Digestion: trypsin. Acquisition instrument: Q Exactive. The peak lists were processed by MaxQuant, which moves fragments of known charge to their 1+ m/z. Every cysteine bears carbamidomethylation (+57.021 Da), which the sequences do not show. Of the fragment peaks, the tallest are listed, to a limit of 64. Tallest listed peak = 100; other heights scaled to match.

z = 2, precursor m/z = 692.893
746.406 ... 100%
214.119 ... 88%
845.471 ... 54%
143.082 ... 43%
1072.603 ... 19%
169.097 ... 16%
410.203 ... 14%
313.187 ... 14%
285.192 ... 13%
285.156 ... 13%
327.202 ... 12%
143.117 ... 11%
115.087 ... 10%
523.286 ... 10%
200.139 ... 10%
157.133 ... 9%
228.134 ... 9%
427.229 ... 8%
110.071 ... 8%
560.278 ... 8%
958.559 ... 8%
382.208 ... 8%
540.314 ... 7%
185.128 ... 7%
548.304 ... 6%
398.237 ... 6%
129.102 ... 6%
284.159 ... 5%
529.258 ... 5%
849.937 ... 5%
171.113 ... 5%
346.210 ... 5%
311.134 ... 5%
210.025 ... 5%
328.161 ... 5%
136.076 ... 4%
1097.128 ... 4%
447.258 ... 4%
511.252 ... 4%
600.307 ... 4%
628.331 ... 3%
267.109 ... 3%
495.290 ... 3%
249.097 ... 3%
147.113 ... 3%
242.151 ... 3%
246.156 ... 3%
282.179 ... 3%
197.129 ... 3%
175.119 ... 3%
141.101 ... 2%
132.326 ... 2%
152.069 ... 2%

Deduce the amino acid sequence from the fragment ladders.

The precursor sits at m/z 692.893 with charge 2+, so the neutral mass is 1383.771 Da.

Reading the y ions from the C-terminus, with water plus a proton (19.018) as the start:
y1 147.113: +128.095 = K
y(n) 346.210: +199.097 = a mass that would fit A + Q
y(n) 447.258: +101.048 = T
y(n) 548.304: +101.046 = T
y(n) 746.406: +198.102 = a mass that would fit P + T
y(n) 845.471: +99.065 = V
y(n) 958.559: +113.088 = L/I
y(n) 1072.603: +114.044 = N
End of the y ladder to MH+: 312.18 = an unresolved gap

The b ladder begins at 1.007 (a proton) and is read from the N-terminus:
b2 143.082: +142.075 = tentatively A + A
b3 214.119: +71.037 = A
b4 313.187: +99.068 = V
b5 427.229: +114.042 = N
b6 540.314: +113.085 = L/I

What the steps support is <gap 142.075>AVNLV<gap 198.102>TT<gap 199.097>K; they leave the rest open. L stands for leucine or isoleucine, which have the same mass.

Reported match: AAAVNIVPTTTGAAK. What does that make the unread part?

Gap 142.075 -> AA (142.074)
Gap 198.102 -> PT (198.100)
Gap 199.097 -> GAA (199.096)
Calculated mass 1383.772 Da; observed 1383.771 Da.

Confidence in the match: confident
Annotated peaks:
147.113	y1
346.210	y4
447.258	y5
548.304	y6
746.406	y8
845.471	y9
958.559	y10
1072.603	y11
143.082	b2
214.119	b3
313.187	b4
427.229	b5
540.314	b6
129.102	y1-18
200.139	y2-18
410.203	b5-17
523.286	b6-17
115.087	a2
285.192	a4
143.117	int AV-28
171.113	int AV
197.129	int VP
228.134	int NI
242.151	int AAV
285.156	int AVN
327.202	int VNI
398.237	int AVNI
529.258	int PTTTGA